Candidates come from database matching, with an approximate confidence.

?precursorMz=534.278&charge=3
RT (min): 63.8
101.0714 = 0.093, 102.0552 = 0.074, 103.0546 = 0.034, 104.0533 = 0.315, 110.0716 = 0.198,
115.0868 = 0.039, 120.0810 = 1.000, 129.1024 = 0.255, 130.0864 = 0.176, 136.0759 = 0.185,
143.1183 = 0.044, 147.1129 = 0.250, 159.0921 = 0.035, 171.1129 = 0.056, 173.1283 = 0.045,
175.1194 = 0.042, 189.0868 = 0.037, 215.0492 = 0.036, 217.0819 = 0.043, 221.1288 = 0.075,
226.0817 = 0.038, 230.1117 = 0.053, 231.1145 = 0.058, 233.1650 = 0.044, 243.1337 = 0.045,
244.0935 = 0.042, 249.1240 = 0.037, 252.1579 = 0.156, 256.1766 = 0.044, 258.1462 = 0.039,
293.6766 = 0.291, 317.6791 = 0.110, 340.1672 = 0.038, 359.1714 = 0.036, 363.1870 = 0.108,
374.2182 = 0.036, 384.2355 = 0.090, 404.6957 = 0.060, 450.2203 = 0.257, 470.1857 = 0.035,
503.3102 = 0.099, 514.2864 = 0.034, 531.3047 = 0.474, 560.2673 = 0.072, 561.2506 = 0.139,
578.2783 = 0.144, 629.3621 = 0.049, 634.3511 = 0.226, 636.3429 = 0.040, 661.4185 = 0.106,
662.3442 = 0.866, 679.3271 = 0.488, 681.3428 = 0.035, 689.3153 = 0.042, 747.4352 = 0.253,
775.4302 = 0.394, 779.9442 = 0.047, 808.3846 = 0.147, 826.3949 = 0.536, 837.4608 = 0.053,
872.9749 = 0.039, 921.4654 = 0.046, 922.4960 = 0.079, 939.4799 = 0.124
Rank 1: VRQFMIFTQSSEK [near certain, 99%]
Mods: none; Elemental formula: C71H113N19O21S; Theoretical neutral mass: 1599.8079 Da; Matched intensity: 78%; Bond coverage: 10 of 12; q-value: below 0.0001; Neutral mass: 1599.812 Da; Stretches of unproven order: V1-R2, S11-E12
Fragment annotation: 120.0810 b2-NH3++ | 662.3442 b5 | 826.3949 y7 | 679.3271 y6 | 531.3047 b4 | 775.4302 b6 | 104.0533 immonium M | 450.2203 y4 | 129.1024 y1-H2O | 747.4352 a6 | 147.1129 y1 | 634.3511 a5 | 130.0864 y1-NH3 | 808.3846 y7-H2O | 578.2783 y5 | 561.2506 y5-NH3 | 939.4799 y8 | 363.1870 y3 | 503.3102 a4 | 101.0714 immonium Q | 384.2355 b3 | 922.4960 b7 | 221.1288 internal FT-CO | 102.0552 immonium E | 560.2673 y5-H2O | 404.6957 y7-H2O++ | 231.1145 internal FT-H2O | 230.1117 internal TQ | 921.4654 y8-H2O | 256.1766 b2 | 217.0819 internal SE | 258.1462 y2-H2O | 340.1672 y6++ | 249.1240 internal FT | 189.0868 internal SE-CO

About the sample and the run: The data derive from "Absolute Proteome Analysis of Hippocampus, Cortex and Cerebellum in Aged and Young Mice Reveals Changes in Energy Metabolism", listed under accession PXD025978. The sample material stems from Mus musculus. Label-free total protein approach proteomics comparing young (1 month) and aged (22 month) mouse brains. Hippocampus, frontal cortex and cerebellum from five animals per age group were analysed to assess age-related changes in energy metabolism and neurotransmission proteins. Enzyme: trypsin. Measured on Q Exactive HF (HCD).